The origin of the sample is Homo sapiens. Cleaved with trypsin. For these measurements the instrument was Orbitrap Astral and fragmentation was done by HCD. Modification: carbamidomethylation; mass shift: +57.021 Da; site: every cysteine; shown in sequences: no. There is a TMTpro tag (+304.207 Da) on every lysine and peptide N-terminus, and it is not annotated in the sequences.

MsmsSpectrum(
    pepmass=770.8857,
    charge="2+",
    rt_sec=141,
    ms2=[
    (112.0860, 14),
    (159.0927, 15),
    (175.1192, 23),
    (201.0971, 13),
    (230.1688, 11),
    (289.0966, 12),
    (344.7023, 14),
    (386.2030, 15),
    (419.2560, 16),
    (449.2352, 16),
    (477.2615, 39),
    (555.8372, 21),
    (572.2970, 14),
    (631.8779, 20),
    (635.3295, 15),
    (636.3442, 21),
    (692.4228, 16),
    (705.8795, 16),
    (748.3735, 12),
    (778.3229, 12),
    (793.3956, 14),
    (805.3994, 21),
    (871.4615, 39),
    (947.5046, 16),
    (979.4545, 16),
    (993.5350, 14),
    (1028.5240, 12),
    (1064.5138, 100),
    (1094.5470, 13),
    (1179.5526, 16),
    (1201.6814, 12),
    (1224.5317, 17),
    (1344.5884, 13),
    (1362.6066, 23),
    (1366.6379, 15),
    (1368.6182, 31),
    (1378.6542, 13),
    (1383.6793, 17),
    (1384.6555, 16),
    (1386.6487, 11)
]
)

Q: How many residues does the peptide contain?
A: Residue count: 12.

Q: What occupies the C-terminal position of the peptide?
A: Arginine, R.

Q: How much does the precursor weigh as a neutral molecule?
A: By the relation M = (m/z − 1.00728) × 2, M is 1539.757 Da.

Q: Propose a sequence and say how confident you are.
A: GDASTGWNSVSR (firm)

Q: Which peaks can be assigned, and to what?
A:
m/z 112.09: imm R-NH3
m/z 159.09: imm W
m/z 175.12: y1
m/z 477.26: b2
m/z 635.33: b4
m/z 748.37: y6
m/z 793.40: b6
m/z 805.40: y7
m/z 1064.51: y10
m/z 1179.55: y11
m/z 1366.64: b11

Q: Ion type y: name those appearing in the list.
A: y1, y6, y7, y10 and y11.

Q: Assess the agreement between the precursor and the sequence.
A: The theoretical m/z is 770.8874, which gives an error of -2.2 ppm.